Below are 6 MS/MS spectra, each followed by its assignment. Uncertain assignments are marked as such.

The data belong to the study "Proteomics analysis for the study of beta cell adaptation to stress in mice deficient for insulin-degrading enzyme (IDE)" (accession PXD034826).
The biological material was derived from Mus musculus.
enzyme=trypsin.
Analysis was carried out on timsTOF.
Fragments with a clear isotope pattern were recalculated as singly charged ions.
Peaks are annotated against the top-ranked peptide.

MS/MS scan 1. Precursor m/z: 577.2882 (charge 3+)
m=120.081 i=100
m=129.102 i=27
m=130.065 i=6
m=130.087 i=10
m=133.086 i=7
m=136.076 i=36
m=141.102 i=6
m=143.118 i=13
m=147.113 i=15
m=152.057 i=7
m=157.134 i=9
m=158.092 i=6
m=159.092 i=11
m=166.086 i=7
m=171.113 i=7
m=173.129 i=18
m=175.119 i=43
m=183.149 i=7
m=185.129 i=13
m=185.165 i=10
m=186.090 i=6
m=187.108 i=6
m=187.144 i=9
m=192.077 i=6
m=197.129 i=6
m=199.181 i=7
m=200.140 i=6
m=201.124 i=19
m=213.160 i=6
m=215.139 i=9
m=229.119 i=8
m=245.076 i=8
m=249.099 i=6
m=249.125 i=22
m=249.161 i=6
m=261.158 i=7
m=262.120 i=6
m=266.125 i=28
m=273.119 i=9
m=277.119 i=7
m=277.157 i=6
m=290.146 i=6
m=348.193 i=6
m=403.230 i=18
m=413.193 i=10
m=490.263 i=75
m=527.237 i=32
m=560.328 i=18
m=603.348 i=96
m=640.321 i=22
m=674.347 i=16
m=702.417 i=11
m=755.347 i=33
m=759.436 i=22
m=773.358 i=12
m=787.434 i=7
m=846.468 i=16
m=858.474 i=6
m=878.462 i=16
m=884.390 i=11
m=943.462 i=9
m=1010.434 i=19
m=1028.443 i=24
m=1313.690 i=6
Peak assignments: 120.081 Imm-F; 158.092 y1-NH3; 173.129 int. LS-CO; 175.119 y1; 185.165 int. VL-CO; 201.124 int. LS; 213.160 int. VL; 229.119 int. LD; 245.076 int. DE; 262.120 int. FN; 266.125 b2; 273.119 y2-NH3; 290.146 y2; 403.230 y3; 413.193 b3; 490.263 y4; 527.237 b4; 603.348 y5; 640.321 b5; 702.417 y6; 755.347 b6; 759.436 y7; 846.468 y8; 884.390 b7; 1010.434 b9-H2O; 1028.443 b9
Proposed sequence: [Carbamidomethyl]-AHFNLDESGVLSLDR
Match confidence: more likely than not
Lower-ranked matches: AH[Carbamidomethyl]FNLDESGVLSLDR, less likely
Neutral mass: 1728.843 Da

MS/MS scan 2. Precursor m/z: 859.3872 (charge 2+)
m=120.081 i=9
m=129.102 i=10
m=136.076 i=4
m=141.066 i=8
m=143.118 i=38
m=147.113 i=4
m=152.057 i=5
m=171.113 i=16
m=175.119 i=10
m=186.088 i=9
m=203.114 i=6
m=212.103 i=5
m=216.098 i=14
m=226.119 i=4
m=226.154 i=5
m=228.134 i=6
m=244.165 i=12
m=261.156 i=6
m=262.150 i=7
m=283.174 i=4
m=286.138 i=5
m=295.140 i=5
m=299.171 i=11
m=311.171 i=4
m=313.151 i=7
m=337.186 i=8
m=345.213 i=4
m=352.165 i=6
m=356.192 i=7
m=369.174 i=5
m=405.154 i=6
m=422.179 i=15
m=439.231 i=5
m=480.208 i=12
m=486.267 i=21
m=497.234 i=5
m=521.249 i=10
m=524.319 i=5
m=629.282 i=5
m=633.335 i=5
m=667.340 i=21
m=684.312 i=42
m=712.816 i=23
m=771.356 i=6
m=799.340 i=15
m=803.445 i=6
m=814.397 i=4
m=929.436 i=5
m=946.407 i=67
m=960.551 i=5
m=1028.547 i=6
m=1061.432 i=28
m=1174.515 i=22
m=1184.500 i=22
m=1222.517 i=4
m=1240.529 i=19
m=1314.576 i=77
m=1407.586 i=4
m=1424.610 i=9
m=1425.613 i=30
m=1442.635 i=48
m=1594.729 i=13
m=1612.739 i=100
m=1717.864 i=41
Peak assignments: 120.081 Imm-F; 136.076 Imm-Y; 143.118 a2; 171.113 b2; 175.119 y1; 262.150 y2; 299.171 b3; 356.192 b4; 405.154 y3-NH3; 422.179 y3; 521.249 y4; 684.312 y5; 799.340 y6; 946.407 y7; 1061.432 y8; 1174.515 y9
Proposed sequence: AVQGM[Carbamidomethyl]LDFDYVC[Carbamidomethyl]SR
Match confidence: more likely than not
Lower-ranked matches: none close
Neutral mass: 1716.760 Da

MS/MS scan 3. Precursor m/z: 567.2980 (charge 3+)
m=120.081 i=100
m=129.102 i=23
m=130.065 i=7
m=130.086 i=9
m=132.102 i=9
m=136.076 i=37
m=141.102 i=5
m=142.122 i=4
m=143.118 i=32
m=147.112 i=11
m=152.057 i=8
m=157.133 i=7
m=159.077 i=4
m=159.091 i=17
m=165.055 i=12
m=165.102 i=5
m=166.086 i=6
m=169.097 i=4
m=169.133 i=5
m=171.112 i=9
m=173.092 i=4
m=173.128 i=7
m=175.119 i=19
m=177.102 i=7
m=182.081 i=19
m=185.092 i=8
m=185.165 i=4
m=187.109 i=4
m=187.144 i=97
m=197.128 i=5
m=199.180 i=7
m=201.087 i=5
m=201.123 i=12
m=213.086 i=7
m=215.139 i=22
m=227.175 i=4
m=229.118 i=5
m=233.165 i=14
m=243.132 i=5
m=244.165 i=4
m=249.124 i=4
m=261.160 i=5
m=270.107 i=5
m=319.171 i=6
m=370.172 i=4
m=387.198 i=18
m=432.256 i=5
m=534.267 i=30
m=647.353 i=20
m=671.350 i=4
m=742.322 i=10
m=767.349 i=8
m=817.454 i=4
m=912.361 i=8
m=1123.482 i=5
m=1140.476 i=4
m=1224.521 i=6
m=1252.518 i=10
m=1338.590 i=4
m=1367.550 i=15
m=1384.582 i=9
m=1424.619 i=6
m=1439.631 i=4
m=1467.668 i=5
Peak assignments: 120.081 Imm-F; 159.091 Imm-W; 175.119 y1; 270.107 int. PDG; 370.172 y3-NH3; 387.198 y3; 534.267 y4; 647.353 y5; 671.350 b5; 817.454 y7
Proposed sequence: [Carbamidomethyl]-DKWLAPDGLIFPDR
Match confidence: less likely
Lower-ranked matches: DK[Carbamidomethyl]WLAPDGLIFPDR, less likely
Neutral mass: 1698.872 Da

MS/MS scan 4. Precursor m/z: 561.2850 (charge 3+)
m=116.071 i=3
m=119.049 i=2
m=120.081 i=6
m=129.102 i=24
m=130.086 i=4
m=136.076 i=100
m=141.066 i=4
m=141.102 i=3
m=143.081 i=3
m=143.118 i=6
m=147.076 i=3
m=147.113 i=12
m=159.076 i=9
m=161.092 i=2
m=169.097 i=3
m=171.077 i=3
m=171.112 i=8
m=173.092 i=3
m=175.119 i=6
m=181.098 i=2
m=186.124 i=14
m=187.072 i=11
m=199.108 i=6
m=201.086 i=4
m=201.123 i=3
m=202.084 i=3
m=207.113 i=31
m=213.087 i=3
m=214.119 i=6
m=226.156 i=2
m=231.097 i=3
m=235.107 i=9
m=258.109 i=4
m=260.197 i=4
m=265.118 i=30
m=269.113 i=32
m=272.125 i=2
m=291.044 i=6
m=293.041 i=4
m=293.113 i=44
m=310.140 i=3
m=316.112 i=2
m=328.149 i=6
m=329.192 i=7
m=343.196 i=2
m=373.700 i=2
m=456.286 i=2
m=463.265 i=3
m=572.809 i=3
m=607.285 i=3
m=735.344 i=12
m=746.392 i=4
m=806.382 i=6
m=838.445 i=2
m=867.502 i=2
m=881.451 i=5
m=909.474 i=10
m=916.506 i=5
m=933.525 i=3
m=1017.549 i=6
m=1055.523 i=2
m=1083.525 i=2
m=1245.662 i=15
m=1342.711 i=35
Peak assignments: nothing assigned
Proposed sequence: unknown
Neutral mass: 1680.833 Da

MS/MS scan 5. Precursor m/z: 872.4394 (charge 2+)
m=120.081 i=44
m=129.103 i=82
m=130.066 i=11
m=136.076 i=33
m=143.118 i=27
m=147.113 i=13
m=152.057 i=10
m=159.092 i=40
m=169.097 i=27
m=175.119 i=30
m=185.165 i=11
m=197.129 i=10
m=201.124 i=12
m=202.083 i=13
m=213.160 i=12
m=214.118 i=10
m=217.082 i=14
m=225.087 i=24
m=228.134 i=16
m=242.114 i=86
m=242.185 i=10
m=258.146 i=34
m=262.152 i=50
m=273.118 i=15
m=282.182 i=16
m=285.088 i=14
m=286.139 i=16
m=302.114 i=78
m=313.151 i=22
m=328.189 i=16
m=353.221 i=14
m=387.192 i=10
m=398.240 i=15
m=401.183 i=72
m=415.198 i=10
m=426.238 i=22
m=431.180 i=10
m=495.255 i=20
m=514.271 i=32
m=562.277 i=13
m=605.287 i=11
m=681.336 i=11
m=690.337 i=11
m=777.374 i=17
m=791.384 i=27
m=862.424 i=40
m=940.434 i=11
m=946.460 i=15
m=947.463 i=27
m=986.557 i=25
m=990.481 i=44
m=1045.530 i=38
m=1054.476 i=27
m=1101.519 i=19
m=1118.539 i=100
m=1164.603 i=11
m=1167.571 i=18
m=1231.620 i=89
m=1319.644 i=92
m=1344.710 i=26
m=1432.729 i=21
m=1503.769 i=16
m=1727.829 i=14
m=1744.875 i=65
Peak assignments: 159.092 Imm-W; 175.119 y1; 214.118 a2; 242.114 b2; 262.152 y2; 282.182 int. PAI; 313.151 b3; 398.240 a4; 426.238 b4; 431.180 int. EVDS; 495.255 b5-H2O; 605.287 y5; 681.336 b6-H2O; 946.460 y8; 1045.530 y9; 1231.620 y10
Proposed sequence: [Carbamidomethyl]-SPAISWVNNLEVDSR
Match confidence: about even
Lower-ranked matches: none close
Neutral mass: 1742.864 Da

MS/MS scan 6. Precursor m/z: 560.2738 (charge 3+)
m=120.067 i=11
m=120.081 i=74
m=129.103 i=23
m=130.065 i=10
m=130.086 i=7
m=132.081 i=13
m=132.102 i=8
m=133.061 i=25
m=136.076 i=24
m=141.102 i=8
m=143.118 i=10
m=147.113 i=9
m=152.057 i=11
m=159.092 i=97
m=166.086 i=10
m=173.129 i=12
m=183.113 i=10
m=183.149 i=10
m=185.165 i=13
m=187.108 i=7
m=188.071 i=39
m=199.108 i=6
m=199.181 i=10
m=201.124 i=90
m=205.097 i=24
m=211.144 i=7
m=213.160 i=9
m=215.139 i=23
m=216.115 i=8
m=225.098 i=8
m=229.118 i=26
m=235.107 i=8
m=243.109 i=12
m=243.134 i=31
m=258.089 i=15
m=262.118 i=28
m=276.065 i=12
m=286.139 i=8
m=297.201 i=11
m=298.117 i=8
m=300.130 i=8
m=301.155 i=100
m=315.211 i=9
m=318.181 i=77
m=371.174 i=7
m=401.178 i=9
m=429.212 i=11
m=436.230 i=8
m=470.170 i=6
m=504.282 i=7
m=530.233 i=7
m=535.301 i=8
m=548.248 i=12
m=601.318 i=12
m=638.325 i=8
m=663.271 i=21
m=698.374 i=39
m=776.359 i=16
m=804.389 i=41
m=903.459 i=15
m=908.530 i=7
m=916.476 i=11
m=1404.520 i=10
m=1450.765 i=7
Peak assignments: 120.081 Imm-F; 225.098 y2-H2O; 243.109 y2; 300.130 y3; 401.178 y4; 429.212 y8-H2O^2; 504.282 b4; 530.233 y5-H2O; 548.248 y5; 663.271 y6; 776.359 y7; 804.389 b7; 903.459 b8
Proposed sequence: KFDLGQDVIDFTGHS
Match confidence: almost certain
Lower-ranked matches: none close
Mods: none
Neutral mass: 1677.800 Da